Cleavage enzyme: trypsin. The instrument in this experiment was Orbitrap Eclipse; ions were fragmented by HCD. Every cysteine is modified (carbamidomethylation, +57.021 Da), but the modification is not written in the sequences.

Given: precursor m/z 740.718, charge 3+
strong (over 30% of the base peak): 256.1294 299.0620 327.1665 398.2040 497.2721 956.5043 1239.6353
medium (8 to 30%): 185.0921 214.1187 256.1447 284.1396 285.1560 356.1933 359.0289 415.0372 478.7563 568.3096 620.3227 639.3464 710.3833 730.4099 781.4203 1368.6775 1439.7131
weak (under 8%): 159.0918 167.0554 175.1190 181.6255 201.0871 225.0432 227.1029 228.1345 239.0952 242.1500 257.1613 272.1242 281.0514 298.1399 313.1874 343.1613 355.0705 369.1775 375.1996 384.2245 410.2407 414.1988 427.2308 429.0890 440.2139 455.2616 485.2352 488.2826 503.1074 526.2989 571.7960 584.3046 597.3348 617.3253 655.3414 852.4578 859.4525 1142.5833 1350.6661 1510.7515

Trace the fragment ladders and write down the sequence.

From precursor m/z 740.718 and charge 3+, the neutral mass comes to 2219.132 Da.

y series, C-terminal end first, starting from the mass of water plus a proton (19.018):
y1 175.1190: +156.1012 = R
y3 375.1996: +200.0806 = a gap that could be A + E
y4 488.2826: +113.0830 = L/I
y5 617.3253: +129.0427 = E
y6 730.4099: +113.0846 = L/I
y7 859.4525: +129.0426 = E
y8 956.5043: +97.0518 = P
y9 1142.5833: +186.0790 = W
y10 1239.6353: +97.0520 = P
y11 1368.6775: +129.0422 = E
y12 1439.7131: +71.0356 = A
y13 1510.7515: +71.0384 = A
From the final y ion to the full peptide (MH+): 709.39 = an unresolved gap

b-ion ladder, read starting at the N-terminus, from a single proton (1.007):
b2 185.0921: +184.0848 = a gap that could be P + S
b3 256.1294: +71.0373 = A
b4 327.1665: +71.0371 = A
b5 398.2040: +71.0375 = A
b6 497.2721: +99.0681 = V
b7 568.3096: +71.0375 = A
b8 639.3464: +71.0368 = A
b9 710.3833: +71.0369 = A
b10 781.4203: +71.0370 = A
b11 852.4578: +71.0375 = A

Reading, N- to C-terminus: (184.0848 Da)AAAVAAAAAEPWPELEL(200.0806 Da)R (unresolved stretches are given as masses). Read L as L or I.

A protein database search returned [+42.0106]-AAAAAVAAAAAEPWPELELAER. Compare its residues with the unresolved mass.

- [+42.0106]-AA: calculated 184.085, observed 184.0848
- AE: calculated 200.080, observed 200.0806
Calculated mass 2219.122 Da; observed 2219.132 Da.

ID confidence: 0.99
Assignments:
159.0918	immonium W
175.1190	y1
185.0921	b2
201.0871	internal AE
214.1187	internal AAA
227.1029	internal EP
228.1345	a3
242.1500	internal AAV
256.1294	b3
256.1447	internal PW-CO
272.1242	internal AAE
284.1396	internal PW
285.1560	internal AAAA
298.1399	internal AEP
313.1874	internal AAAV
327.1665	b4
343.1613	internal AAAE
369.1775	internal AAEP
375.1996	y3
398.2040	b5
478.7563	y8 2+
488.2826	y4
497.2721	b6
568.3096	b7
571.7960	y9 2+
617.3253	y5
620.3227	y10 2+
639.3464	b8
710.3833	b9
730.4099	y6
781.4203	b10
852.4578	b11
859.4525	y7
956.5043	y8
1142.5833	y9
1239.6353	y10
1350.6661	y11-H2O
1368.6775	y11
1439.7131	y12
1510.7515	y13